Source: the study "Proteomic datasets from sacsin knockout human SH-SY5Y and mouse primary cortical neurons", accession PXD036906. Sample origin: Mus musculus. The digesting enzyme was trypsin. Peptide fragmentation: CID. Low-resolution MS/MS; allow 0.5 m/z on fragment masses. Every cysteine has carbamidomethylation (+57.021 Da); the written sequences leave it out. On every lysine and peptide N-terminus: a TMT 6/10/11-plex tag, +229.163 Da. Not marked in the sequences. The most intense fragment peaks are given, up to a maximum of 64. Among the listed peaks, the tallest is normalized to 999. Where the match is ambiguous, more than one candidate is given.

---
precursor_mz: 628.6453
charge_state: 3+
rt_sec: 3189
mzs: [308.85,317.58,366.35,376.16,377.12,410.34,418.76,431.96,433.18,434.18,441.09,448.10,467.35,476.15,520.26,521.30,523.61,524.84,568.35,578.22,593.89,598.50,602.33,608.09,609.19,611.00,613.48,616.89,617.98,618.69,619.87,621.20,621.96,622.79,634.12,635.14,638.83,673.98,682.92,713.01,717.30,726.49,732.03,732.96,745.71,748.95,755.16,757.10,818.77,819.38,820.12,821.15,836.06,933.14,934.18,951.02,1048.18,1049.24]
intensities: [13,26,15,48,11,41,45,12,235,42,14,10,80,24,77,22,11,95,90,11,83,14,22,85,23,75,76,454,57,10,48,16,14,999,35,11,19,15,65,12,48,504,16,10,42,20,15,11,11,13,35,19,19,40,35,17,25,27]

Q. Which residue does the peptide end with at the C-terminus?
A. It is lysine (K).

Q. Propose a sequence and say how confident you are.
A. {"AFCPDLDSDNSGK": "almost certain"}

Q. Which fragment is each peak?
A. y1 376.16; y2 433.18; y3 520.26; y4 634.12; y4++ 317.58; y6++ 418.76; y7++ 476.15; b3 608.09; b5 820.12; b7 1048.18; b7++ 524.84; b8++ 568.35; b11++ 726.49; b9-H2O++ 616.89; b11-H2O++ 717.30; b12-H2O++ 745.71; b6++ or y7-H2O++ 467.35; prec-H2O+++ 622.79; y1 iso1 377.12; y2 iso1 434.18; y3 iso1 521.30; b3 iso1 609.19; y4 iso1 635.14; b5 iso1 821.15

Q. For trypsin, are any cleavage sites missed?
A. Missed cleavages: none.